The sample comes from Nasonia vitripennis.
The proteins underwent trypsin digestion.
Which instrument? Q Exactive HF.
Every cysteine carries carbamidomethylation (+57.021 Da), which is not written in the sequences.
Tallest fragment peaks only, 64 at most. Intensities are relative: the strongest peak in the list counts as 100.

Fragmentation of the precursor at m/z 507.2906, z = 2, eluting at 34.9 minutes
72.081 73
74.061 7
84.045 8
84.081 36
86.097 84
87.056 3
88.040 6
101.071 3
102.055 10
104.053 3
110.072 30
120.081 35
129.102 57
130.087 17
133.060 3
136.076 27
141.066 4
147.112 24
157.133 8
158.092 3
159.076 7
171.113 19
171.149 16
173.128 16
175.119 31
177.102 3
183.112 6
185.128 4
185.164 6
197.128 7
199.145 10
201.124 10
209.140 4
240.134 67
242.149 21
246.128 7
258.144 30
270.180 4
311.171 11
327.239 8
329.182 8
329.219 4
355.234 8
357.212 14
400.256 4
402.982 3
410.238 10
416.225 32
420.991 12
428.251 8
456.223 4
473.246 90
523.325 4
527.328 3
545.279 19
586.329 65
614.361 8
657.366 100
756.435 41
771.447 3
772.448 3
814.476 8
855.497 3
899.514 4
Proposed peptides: {"GTVVAIGPGSR": "99%"}
Mods: none
Molecular formula: C43H76N14O14
Error: +0.1 ppm
Backbone bonds with an ion: 7 of 10
Protein's organism: Nasonia vitripennis
Order not fixed by the main ion series: G1-T2, P8-S10
Identified fragments: 72.081 -> immonium V, 74.061 -> immonium T, 86.097 -> immonium L/I, 141.066 -> b2-H2O, 157.133 -> internal AI-CO, 158.092 -> y1-NH3, 159.076 -> b2, 171.113 -> internal VA, 171.149 -> internal VV-CO, 173.128 -> internal TV-CO, 175.119 -> y1, 183.112 -> internal TV-H2O, 185.128 -> internal AI, 199.145 -> internal VV, 201.124 -> internal TV, 240.134 -> b3-H2O, 242.149 -> internal AIG, 258.144 -> b3, 270.180 -> internal VVA, 329.219 -> a4, 357.212 -> b4, 400.256 -> a5, 410.238 -> b5-H2O, 416.225 -> y4, 428.251 -> b5, 456.223 -> y5-NH3, 473.246 -> y5, 523.325 -> b6-H2O, 586.329 -> y6, 657.366 -> y7, 756.435 -> y8, 855.497 -> y9